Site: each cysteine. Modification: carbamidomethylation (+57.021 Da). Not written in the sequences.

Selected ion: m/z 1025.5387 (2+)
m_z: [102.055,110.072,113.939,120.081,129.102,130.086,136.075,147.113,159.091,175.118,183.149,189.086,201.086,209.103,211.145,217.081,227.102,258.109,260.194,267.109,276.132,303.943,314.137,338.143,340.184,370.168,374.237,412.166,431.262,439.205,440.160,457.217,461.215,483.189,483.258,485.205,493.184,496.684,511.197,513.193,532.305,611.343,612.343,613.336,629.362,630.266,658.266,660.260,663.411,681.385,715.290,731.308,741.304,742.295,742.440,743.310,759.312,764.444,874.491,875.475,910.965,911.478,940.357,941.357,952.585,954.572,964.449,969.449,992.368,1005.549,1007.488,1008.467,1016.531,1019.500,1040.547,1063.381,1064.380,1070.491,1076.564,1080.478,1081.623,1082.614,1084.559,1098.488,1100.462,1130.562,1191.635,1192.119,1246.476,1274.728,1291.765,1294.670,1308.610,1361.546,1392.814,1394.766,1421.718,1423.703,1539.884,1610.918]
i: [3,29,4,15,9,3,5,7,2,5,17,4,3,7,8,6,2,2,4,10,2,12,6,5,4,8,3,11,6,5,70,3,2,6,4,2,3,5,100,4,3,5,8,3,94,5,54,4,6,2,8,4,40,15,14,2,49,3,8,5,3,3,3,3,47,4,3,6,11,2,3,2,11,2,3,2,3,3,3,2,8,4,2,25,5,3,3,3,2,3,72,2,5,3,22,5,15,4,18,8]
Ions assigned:
  147.113 y(1)
  260.194 y(2)
  374.237 y(3)
  431.262 y(4)
  532.305 y(5)
  629.362 y(6)
  742.440 y(7)
  952.585 y(9)
  1081.623 y(10)
  1291.765 y(12)
  1392.814 y(13)
  1539.884 y(14)
  1610.918 y(15)
  874.491 y(16)++
  440.160 b(3)
  511.197 b(4)
  658.266 b(5)
  759.312 b(6)
  969.449 b(8)
  1098.488 b(9)
  1421.718 b(12)
  129.102 y(1)-H2O
  130.086 y(1)-NH3
  612.343 y(6)-NH3
  1274.728 y(12)-NH3
  493.184 b(4)-H2O
  741.304 b(6)-H2O
  1080.478 b(9)-H2O
  412.166 a(3)
  630.266 a(5)
  1070.491 a(9)
  1016.531 parent-H2O++
  183.149 int PL-CO
  209.103 int HA
  211.145 int PL
  227.102 int EP
  267.109 int EH
  338.143 int EHA
  457.217 int HAFT
  483.258 int PTGNL
  663.411 int PLEPLL
  102.055 imm. E
  110.072 imm. H
  120.081 imm. F
Best hit: [Acetyl]-MEHAFTPLEPLLPTGNLK
Match confidence: 99%
Could also be: none close
Modified residues: acetylation on the N-terminus; Molecular formula: C94H148N22O27S; Monoisotopic mass: 2049.0605 Da; Mass error: +1.1 ppm; Matched intensity: 79%; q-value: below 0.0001; Source protein: Thiamine pyrophosphokinase 1 (Tpk1, Q9R0M5); Location: 1-18; Neutral mass: 2049.063 Da; Order not shown by the fragments: M1-E2, P7-L8, P10-L11

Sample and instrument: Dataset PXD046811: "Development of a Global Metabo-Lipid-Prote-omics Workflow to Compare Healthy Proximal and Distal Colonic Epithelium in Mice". The sample was prepared from Mus musculus. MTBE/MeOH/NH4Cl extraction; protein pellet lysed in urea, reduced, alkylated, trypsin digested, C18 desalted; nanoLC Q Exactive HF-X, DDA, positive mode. Experimental condition: genotype: wild type; health: healthy. The proteins underwent trypsin digestion. Instrument: Q Exactive HF-X, HCD.